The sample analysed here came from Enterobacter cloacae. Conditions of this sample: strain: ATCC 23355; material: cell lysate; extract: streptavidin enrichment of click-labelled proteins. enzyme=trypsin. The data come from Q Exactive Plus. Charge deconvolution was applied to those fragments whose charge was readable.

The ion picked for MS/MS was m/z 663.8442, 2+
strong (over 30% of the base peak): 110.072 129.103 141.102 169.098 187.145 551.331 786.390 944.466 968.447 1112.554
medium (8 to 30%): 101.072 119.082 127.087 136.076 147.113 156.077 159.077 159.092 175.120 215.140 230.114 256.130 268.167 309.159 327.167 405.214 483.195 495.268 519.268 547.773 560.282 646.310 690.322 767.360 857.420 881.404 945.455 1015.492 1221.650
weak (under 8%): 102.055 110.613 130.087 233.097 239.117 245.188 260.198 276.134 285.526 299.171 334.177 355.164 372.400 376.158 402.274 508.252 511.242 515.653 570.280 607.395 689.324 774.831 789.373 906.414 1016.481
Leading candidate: TLPASAPANGHYK (0.99)
Mods: none; Precursor error: +0.8 ppm; Intensity explained: 49%; Cleavages seen: 7 of 12; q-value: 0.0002; Order not shown by the fragments: T1-L2, A8-Y12
Peaks accounted for: 147.113 = y(1) +K; 689.324 = y(6); 786.390 = y(7) +P; 857.420 = y(8) +A; 944.466 = y(9) +S; 1015.492 = y(10) +A; 508.252 = y(10)^2; 1112.554 = y(11) +P; 215.140 = b(2) +TL; 129.103 = y(1)-18; 130.087 = y(1)-17; 547.773 = y(11)-18^2; 187.145 = a(2); 230.114 = ASA internal; 256.130 = PAS internal; 327.167 = PASA internal; 110.072 = imm(H); 136.076 = imm(Y)